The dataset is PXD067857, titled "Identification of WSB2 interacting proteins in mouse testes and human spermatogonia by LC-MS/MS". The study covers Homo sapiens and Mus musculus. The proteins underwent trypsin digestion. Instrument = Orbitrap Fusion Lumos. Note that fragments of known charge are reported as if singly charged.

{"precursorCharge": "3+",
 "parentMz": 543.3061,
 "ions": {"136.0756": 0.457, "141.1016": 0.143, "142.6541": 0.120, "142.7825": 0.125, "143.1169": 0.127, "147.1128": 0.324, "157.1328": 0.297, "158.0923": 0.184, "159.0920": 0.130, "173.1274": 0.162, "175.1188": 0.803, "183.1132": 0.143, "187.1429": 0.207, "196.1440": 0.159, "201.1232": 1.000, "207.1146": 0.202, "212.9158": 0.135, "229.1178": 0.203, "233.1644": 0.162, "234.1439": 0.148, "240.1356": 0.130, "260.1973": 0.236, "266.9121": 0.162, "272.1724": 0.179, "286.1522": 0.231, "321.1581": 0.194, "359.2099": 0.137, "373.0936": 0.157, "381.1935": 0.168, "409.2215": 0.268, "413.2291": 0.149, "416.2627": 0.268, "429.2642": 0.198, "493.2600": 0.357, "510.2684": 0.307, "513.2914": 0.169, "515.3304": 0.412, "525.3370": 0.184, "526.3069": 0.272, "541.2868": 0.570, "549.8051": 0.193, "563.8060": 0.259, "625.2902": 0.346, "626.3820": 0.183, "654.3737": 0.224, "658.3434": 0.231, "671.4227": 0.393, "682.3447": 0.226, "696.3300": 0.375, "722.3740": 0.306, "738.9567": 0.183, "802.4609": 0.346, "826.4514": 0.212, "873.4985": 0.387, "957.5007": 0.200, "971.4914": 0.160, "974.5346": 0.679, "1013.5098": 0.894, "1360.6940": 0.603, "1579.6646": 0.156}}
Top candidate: RQQQLTAMK[+27.9949]VIQR
Posterior probability: 45%
Alternatives: RQQQLTAMK[+27.9949]VLQR, probability 45%
Observed mass: 1626.896 Da
Peak identities for the leading candidate: 175.12 is y1 | 974.53 is y8 | 541.29 is b4 | 515.33 is y4 | 671.42 is y5 | 873.50 is y7 | 802.46 is y6 | 416.26 is y3 | 286.15 is y2-17 | 654.37 is b5 | 826.45 is b7 | 207.11 is b3(2+) | 957.50 is b8 | 158.09 is y1-17 | 513.29 is a4 | 413.23 is b3